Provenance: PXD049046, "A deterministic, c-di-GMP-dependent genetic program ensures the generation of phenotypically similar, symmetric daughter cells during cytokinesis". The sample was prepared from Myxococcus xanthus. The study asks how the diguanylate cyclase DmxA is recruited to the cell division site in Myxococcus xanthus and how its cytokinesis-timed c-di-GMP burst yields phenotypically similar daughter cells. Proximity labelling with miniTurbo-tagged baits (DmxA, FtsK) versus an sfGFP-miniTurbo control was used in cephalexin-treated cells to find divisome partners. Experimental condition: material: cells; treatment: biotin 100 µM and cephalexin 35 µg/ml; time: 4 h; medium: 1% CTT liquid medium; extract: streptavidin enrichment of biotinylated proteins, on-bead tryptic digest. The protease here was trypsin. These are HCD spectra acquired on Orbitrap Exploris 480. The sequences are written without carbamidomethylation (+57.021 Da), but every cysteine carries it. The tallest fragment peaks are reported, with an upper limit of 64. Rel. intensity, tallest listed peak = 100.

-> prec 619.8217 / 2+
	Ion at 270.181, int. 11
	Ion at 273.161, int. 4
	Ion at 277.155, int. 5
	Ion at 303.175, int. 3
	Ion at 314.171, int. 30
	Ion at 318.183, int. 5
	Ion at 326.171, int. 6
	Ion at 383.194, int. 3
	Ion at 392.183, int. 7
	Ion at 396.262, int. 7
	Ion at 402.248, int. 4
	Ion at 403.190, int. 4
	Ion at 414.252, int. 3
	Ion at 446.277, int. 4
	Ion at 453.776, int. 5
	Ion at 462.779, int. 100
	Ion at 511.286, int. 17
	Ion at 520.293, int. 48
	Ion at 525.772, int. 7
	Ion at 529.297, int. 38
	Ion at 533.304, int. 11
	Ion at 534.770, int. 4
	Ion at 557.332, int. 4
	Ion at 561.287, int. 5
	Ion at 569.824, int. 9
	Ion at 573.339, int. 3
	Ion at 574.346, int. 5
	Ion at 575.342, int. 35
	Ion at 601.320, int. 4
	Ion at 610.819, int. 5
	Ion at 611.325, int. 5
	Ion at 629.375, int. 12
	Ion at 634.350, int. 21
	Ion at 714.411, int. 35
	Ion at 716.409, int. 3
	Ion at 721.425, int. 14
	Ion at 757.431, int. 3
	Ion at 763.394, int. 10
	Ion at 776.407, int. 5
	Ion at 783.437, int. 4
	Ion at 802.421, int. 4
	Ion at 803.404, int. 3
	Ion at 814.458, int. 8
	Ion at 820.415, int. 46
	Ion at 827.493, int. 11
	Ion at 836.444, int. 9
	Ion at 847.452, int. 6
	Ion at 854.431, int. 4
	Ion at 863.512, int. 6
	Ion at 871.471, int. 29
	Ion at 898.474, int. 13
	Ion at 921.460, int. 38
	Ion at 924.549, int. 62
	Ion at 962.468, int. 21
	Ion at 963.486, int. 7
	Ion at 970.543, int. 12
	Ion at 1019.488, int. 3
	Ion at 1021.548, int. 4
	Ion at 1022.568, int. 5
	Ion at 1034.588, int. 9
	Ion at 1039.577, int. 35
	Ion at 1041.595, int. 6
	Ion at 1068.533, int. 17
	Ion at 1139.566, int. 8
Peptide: VAFTGETSTGRL (firm, 99%)
Modified residues: none | Elemental formula: C53H87N15O19 | Calculated monoisotopic mass: 1237.6303 Da | Precursor error: -1.1 ppm | Bond coverage: 8 of 11 | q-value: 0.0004
Labelled peaks: 318.18 b3 | 446.28 y4 | 533.30 y5 | 534.77 y10 2+ | 561.29 y11-H2O 2+ | 610.82 precursor-H2O 2+ | 611.33 precursor-H2O 2+ isotope | 634.35 y6 | 763.39 y7 | 820.42 y8 | 921.46 y9 | 1068.53 y10 | 1139.57 y11